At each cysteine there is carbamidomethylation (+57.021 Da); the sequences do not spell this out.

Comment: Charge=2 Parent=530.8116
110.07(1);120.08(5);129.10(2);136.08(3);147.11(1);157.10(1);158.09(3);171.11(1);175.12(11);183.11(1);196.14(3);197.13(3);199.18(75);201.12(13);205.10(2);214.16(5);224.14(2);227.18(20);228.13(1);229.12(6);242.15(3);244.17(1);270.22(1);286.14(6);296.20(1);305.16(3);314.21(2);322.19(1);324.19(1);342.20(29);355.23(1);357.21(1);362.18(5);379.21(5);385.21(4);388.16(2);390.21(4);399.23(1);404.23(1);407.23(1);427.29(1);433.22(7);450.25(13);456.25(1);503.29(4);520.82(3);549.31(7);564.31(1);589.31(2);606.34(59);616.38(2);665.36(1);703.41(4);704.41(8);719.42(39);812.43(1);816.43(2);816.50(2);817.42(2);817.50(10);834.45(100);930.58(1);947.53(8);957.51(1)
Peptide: LIDIGVAGFR
Reliability: confident
Modified residues: none
Elemental formula: C49H81N13O13
Precursor mass error: +0.9 ppm
Matched intensity: 84%
Peak annotations:
* 120.08 = immonium F
* 129.10 = GV-CO internal
* 157.10 = GV internal
* 158.09 = y1-NH3
* 171.11 = IG internal
* 175.12 = y1
* 199.18 = a2
* 201.12 = ID-CO internal
* 205.10 = GF internal
* 227.18 = b2
* 228.13 = GVA internal
* 229.12 = ID internal
* 286.14 = DIG internal
* 305.16 = y2-NH3
* 314.21 = a3
* 322.19 = y2
* 324.19 = b3-H2O
* 342.20 = b3
* 362.18 = y3-NH3
* 379.21 = y3
* 385.21 = DIGV internal
* 399.23 = IDIG internal
* 433.22 = y4-NH3
* 450.25 = y4
* 549.31 = y5
* 589.31 = y6-NH3
* 606.34 = y6
* 719.42 = y7
* 816.43 = y8-H2O
* 817.42 = y8-NH3
* 834.45 = y8
* 947.53 = y9
Probable second peptide in the scan: QLLSLLSAGR [z=2] - b2 242.15, b3 355.23, y4 390.21, y5 503.29, y6 616.38, y7 703.41, y8 816.50

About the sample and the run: Cleaved with trypsin. The mass spectrometer was Q Exactive.